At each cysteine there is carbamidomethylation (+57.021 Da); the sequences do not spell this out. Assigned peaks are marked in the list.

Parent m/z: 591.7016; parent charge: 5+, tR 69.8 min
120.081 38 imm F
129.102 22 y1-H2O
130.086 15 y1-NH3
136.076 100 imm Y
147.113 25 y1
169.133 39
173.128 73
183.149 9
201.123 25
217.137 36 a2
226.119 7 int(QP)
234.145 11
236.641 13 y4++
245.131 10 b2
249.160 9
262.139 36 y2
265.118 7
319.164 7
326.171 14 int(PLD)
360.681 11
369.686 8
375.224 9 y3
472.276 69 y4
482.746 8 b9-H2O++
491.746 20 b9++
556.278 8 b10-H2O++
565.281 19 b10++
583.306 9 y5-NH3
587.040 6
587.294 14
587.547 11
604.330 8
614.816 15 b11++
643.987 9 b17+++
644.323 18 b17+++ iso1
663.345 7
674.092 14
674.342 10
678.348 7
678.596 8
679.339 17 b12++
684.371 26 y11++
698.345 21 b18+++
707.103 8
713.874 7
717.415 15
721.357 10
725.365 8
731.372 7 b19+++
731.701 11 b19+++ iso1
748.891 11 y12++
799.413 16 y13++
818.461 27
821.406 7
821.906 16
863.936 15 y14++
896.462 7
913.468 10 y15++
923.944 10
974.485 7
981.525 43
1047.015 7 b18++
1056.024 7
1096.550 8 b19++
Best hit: LMTGGRQHTFVETESVRYVYQPLDK [confident, 99%]
Molecular formula: C131H204N36O40S; Calculated mass: 2953.4756 Da; Explained intensity: 59%; Backbone bonds with an ion: 14 of 24; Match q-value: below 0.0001; Order taken from the database: L1-M2, T3-T9, S15-R17, Y20-Q21

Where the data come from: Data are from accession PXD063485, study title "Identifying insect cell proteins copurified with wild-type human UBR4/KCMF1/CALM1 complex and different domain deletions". Organism(s): Trichoplusia ni. Conditions of this sample: strain: High Five cells; material: purified recombinant human UBR4/KCMF1/CALM1 complex with copurified insect proteins; extract: HisTrap affinity and size-exclusion purification. The enzyme used for digestion was trypsin. The spectra come from Orbitrap Exploris 480, and fragmentation was by HCD.